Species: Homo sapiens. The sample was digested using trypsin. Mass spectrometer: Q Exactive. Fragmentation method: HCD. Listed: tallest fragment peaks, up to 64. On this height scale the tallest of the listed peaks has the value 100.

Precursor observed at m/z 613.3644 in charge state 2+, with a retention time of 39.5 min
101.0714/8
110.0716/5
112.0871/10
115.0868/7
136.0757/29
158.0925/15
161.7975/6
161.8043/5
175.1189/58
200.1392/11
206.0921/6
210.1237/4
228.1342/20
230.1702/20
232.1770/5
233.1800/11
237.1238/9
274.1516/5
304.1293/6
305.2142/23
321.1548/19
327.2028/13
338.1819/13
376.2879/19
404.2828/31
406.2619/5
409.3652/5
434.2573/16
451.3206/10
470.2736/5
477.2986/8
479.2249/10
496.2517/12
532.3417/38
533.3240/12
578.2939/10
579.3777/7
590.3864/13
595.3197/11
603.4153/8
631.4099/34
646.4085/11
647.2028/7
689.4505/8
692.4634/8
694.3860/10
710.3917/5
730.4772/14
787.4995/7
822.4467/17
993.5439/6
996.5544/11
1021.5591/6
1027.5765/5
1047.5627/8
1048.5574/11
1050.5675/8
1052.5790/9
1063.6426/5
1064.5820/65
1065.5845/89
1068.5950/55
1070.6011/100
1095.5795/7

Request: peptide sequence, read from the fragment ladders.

Precursor record: m/z 613.3644 | charge 2+ | neutral mass 1224.714 Da.

y series, C-terminal end first, starting from the mass of water plus a proton (19.018):
y1 175.1189: +156.1011 = R
y2 338.1819: +163.0630 = Y
y4 496.2517: +158.0698 = maybe A + S, or G + T; order not shown
y5 595.3197: +99.0680 = V
y6 694.3860: +99.0663 = V
y7 822.4467: +128.0607 = Q
Mass difference, last y ion to MH+: 403.27 = V with the terminal +304.21

With a proton (1.007) as the starting point, the b ladder from the N-terminus reads:
b1 404.2828: +403.2755 = V with the terminal +304.21
b2 532.3417: +128.0589 = Q
b3 631.4099: +99.0682 = V
b4 730.4772: +99.0673 = V
b5 787.4995: +57.0223 = G
Last b -> MH+ - H2O (whole peptide): 420.21 = a stretch of undetermined residues

Between the cleavages of b 787.4995 and y 338.1819, by the precursor mass: 101.05 = T

With a calculated mass of 1224.715 Da, (tmtpro)-VQVVGTYR is the matched peptide.

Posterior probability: 99%
Fragment annotation: 175.1189 y1, 532.3417 b2, 631.4099 b3, 404.2828 b1, 136.0757 imm Y, 305.2142 whole tag, 321.1548 y2-NH3, 376.2879 a1, 822.4467 y7, 158.0925 y1-NH3, 730.4772 b4, 338.1819 y2, 327.2028 QVV internal, 496.2517 y4, 595.3197 y5, 479.2249 y4-NH3, 578.2939 y5-NH3, 694.3860 y6, 112.0871 imm R-NH3, 101.0714 imm Q, 603.4153 a3, 787.4995 b5